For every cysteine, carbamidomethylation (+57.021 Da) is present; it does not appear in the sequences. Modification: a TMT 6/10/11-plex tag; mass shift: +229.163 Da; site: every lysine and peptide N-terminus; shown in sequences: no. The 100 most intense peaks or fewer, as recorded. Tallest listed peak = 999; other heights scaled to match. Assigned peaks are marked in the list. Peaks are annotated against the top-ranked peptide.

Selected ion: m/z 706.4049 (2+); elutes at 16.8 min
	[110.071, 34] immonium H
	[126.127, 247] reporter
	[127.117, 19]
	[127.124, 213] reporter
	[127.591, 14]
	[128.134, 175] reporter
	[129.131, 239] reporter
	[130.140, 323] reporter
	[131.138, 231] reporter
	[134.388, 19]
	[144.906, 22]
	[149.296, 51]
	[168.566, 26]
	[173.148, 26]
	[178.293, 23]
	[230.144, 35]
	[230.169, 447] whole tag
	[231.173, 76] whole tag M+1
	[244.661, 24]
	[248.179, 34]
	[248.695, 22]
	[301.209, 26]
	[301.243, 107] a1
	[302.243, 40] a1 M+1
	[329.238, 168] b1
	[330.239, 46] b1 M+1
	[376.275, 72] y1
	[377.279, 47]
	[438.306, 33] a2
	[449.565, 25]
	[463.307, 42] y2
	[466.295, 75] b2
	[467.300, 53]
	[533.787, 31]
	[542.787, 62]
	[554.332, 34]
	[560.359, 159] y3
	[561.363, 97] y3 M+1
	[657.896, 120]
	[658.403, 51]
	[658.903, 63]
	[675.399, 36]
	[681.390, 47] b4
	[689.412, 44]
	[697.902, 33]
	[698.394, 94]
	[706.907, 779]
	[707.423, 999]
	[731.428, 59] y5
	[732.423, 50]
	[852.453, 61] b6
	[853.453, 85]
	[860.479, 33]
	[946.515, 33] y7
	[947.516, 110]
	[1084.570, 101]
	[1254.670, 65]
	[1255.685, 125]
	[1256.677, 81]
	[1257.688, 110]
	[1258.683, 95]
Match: VHSQGNPSK (confidence 99%)
Formula: C55[13C]8H104N16[15N]2O18 | Cleavages seen: 6 of 8 | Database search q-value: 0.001 | Protein match: Biorientation of chromosomes in cell division protein 1-like 1 (Bod1l, E9Q6J5) | Position in protein: 1202-1210 | Precursor neutral mass: 1410.795 Da

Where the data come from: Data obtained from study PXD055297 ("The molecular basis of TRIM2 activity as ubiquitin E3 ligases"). Organisms in this study: Homo sapiens and Mus musculus. The sample: method: TMT isobaric labelling, high pH reversed-phase fractionation, nanoLC-MS/MS DDA; fraction: fraction 11. Protein cleavage by trypsin. Ions fragmented via HCD.